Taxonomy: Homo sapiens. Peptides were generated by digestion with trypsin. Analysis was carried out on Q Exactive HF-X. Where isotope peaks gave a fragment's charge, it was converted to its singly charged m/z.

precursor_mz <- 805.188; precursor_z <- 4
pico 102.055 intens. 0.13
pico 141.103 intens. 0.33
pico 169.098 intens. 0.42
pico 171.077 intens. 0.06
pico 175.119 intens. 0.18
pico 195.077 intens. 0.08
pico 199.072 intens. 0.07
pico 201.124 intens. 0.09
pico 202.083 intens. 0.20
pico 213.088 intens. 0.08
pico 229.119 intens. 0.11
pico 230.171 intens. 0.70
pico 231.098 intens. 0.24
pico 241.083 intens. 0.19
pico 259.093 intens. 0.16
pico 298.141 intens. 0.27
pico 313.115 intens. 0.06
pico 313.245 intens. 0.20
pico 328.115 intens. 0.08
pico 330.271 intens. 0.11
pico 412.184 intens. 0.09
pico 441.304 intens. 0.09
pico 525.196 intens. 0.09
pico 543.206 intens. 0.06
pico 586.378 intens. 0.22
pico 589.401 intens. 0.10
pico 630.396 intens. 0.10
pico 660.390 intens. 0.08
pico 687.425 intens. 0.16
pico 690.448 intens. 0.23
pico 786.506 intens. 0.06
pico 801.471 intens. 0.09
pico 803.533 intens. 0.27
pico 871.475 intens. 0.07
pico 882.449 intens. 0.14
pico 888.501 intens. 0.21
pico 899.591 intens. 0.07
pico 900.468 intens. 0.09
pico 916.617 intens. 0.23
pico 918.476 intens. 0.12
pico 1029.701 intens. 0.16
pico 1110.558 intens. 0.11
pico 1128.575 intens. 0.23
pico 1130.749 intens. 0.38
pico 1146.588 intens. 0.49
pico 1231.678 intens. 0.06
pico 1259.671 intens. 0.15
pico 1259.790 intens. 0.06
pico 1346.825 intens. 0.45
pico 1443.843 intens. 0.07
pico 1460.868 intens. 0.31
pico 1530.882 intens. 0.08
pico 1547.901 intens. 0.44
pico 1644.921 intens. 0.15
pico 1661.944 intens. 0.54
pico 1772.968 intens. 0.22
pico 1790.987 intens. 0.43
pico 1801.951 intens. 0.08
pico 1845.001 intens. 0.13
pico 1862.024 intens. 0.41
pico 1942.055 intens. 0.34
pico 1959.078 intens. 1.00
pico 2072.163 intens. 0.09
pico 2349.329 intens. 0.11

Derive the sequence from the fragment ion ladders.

In neutral form, the 4+ precursor at m/z 805.188 has a mass of 3216.723 Da.

y series, C-terminal residue first, counted from water plus a proton (19.018):
y1 175.119: +156.101 = R
y3 589.401: +414.282 = a gap, perhaps G + K(+229.16)
y4 690.448: +101.047 = T
y5 803.533: +113.085 = L/I
y6 916.617: +113.084 = L/I
y7 1029.701: +113.084 = L/I
y8 1130.749: +101.048 = T
y9 1259.790: +129.041 = E
y10 1346.825: +87.035 = S
y11 1460.868: +114.043 = N
y12 1547.901: +87.033 = S
y13 1661.944: +114.043 = N
y14 1790.987: +129.043 = E
y15 1862.024: +71.037 = A
y16 1959.078: +97.054 = P
y17 2072.163: +113.085 = L/I
MH+ - last y ion: 1145.57 = a stretch that the mass alone does not identify

b series, read from the N-terminus, starting from a proton (1.007):
b2 259.093: +258.086 = perhaps E + E
b ion 918.476: +659.383 = a stretch that the mass alone does not identify
b ion 1146.588: +228.112 = a gap, perhaps D + L/I, or E + V, or M + P
b ion 1259.671: +113.083 = L/I

These steps get as far as (258.086 Da)(659.383 Da)(228.112 Da)LPAENSNSETLLLT(414.282 Da)R, leaving the gaps open. L is written for L/I.

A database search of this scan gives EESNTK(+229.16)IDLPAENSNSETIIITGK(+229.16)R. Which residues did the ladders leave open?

258.086 = EE (calculated 258.085)
659.383 = SNTK(+229.16) (calculated 659.381)
228.112 = ID (calculated 228.111)
414.282 = GK(+229.16) (calculated 414.279)
Peptide mass: 3216.724 Da (calculated).

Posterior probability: 99%
Annotated peaks: y1 at 175.119; y3 at 589.401; y4 at 690.448; y5 at 803.533; y6 at 916.617; y7 at 1029.701; y8 at 1130.749; y9 at 1259.790; y9^2+ at 630.396; y10 at 1346.825; y11 at 1460.868; y12 at 1547.901; y13 at 1661.944; y14 at 1790.987; y15 at 1862.024; y16 at 1959.078; y17 at 2072.163; b2 at 259.093; b6 at 918.476; b8 at 1146.588; b9 at 1259.671; y5-NH3 at 786.506; y6-NH3 at 899.591; y11-NH3 at 1443.843; y12-NH3 at 1530.882; y13-NH3 at 1644.921; y14-H2O at 1772.968; y15-NH3 at 1845.001; y16-NH3 at 1942.055; b2-H2O at 241.083; b3-H2O at 328.115; b5-H2O at 543.206; b6-H2O at 900.468; b8-H2O at 1128.575; a1 at 102.055; a2 at 231.098; a9 at 1231.678; internal-PA-CO at 141.103; internal-PA at 169.098; internal-ID-CO at 201.124; internal-SN at 202.083; internal-ID at 229.119; internal-PAE at 298.141; internal-PAEN at 412.184; internal-K(+229.16)ID at 586.378; internal-SNTK(+229.16) at 660.390; internal-TK(+229.16)ID at 687.425; whole tag at 230.171